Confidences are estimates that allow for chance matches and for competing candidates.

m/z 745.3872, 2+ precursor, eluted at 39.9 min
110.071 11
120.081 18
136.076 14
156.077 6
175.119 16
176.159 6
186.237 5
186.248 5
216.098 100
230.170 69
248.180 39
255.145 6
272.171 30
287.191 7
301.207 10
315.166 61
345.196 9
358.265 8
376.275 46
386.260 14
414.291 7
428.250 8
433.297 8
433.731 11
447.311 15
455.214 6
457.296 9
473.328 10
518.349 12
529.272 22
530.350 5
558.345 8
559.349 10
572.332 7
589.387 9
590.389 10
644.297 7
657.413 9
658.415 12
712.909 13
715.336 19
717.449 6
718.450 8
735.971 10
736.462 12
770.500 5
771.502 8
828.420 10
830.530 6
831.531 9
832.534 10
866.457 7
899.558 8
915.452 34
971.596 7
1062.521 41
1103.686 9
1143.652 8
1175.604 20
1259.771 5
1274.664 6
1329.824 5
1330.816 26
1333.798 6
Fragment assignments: b2 216.098; b3 315.166; y9 1062.521; y8 915.452; y2 272.171; y4 529.272; y10 1175.604; y6 715.336; immonium F 120.081; y1 175.119; y7 828.420; b4 428.250; y5 644.297; y2-NH3 255.145; y11 1274.664
Proposed peptides:
- TNVLFSLADQEPR (99%)
Elemental formula: C65H104N18O22
Calculated mass: 1488.7573 Da
Mass error: +1.7 ppm
Protein: Polysaccharide biosynthesis tyrosine autokinase (E8L03_20185, A0ABX6NK86)
Residues: 527-539
Organism: Oceanidesulfovibrio marinus
Observed mass: 1488.760 Da

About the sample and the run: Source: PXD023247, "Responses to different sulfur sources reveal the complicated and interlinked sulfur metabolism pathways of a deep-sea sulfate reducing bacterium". Species: Oceanidesulfovibrio marinus. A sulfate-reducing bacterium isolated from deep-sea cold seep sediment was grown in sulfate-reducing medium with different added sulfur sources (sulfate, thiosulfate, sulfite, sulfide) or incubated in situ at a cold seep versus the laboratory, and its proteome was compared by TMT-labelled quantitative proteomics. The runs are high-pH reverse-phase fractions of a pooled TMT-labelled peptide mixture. Peptides were produced with trypsin as the protease. Measured on Q Exactive Plus (HCD).